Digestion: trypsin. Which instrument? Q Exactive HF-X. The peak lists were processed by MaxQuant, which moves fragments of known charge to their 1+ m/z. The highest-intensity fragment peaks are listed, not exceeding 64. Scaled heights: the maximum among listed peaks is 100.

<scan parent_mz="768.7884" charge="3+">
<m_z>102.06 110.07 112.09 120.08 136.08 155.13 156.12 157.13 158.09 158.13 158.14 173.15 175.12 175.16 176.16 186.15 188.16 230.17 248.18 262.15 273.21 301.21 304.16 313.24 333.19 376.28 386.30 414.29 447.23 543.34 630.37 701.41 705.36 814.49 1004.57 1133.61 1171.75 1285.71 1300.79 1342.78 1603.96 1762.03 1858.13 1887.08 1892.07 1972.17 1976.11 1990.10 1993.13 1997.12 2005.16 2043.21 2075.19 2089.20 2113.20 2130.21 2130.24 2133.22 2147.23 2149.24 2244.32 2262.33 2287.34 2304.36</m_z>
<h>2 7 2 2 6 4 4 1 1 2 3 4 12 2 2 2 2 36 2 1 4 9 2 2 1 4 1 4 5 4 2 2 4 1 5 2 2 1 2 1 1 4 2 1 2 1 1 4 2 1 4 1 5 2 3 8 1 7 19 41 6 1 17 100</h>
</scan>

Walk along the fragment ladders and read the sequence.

A neutral mass of 2303.343 Da follows from the precursor at m/z 768.7884 with charge 3+.

y series | from C-terminus | start H2O + H+ (19.018):
y1 175.12: +156.10 = R
y2 262.15: +87.03 = S
y3 333.19: +71.04 = A
y4 447.23: +114.04 = N
y 1004.57: +557.34 = a gap, not read here
y 1133.61: +129.04 = E
y 1603.96: +470.35 = a gap consistent with K(+229.16) + L/I
y 1762.03: +158.07 = a gap consistent with A + S, or G + T
Remaining mass between the last y ion and MH+: 542.32 = a gap, not read here

b series read N-terminus first; origin at a proton (1.007):
b1 301.21: +300.20 = A with the terminal +229.16
b2 414.29: +113.08 = L/I
b3 543.34: +129.05 = E
b4 630.37: +87.03 = S
b5 701.41: +71.04 = A
b6 814.49: +113.08 = L/I
b7 1171.75: +357.26 = K(+229.16)
b8 1300.79: +129.04 = E
b 1858.13: +557.34 = a gap, not read here
b 1972.17: +114.04 = N
b 2043.21: +71.04 = A
b 2130.24: +87.03 = S
MH+ less water exceeds the last b ion by 156.10, corresponding to R

Partial sequence: [TMT6plex]-ALESALK[TMT6plex]E<gap 557.34>NASR. L = Leu or Ile.

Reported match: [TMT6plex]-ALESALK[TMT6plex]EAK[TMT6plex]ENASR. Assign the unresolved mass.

557.34 = AK[TMT6plex]E (calculated 557.338)
Total: 2303.342 Da calculated, 2303.343 Da from the precursor.

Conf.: firm, 99%
Assigned peaks: 102.06 immonium E | 112.09 immonium R-NH3 | 158.09 y1-NH3 | 175.12 y1 | 230.17 whole tag | 262.15 y2 | 273.21 a1 | 301.21 b1 | 333.19 y3 | 386.30 a2 | 414.29 b2 | 447.23 y4 | 543.34 b3 | 630.37 b4 | 701.41 b5 | 814.49 b6 | 1004.57 y7 | 1133.61 y8 | 1171.75 b7 | 1300.79 b8 | 1603.96 y10 | 1762.03 y12 | 1858.13 b11 | 1972.17 b12 | 2043.21 b13 | 2130.24 b14 | 2304.36 precursor